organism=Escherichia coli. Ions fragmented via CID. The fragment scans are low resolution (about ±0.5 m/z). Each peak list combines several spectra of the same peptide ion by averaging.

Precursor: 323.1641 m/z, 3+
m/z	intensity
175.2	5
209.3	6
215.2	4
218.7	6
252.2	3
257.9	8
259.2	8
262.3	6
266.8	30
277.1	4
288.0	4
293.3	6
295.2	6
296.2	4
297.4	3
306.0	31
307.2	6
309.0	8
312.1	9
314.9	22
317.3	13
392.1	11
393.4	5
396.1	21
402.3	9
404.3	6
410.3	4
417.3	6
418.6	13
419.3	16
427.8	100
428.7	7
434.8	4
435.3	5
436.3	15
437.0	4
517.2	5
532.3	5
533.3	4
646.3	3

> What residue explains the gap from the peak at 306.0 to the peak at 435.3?
The interval measures 129.3 and matches glutamate (E), residue mass 129.0.

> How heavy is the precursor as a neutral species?
Neutral mass = 3 × (m/z − 1.00728) = 966.470 Da.

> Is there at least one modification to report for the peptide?
No.

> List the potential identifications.
LAHNPEMR
Chance of being right: 99%
Alternative assignments: n/a

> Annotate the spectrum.
y7++ at 427.8 | y2 at 306.0 | y4++ at 266.8 | y5-H2O++ at 314.9 | b4 at 436.3 | parent-H2O+++ at 317.3 | y6++ at 392.1 | y3-H2O at 417.3 | y4 at 532.3 | y3 at 435.3 | y1 at 175.2 | y5 at 646.3

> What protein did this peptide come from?
Altronate oxidoreductase (uxaB, P0A6L7), residues 108 to 115.

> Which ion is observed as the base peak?
You are looking at y7++ at m/z 427.8, which corresponds to the last 7 residues (AHNPEMR), charge 2+.

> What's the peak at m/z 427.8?
For m/z 427.8, the assignment is y7++: the last 7 residues (AHNPEMR), charge 2+.

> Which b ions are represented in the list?
b4.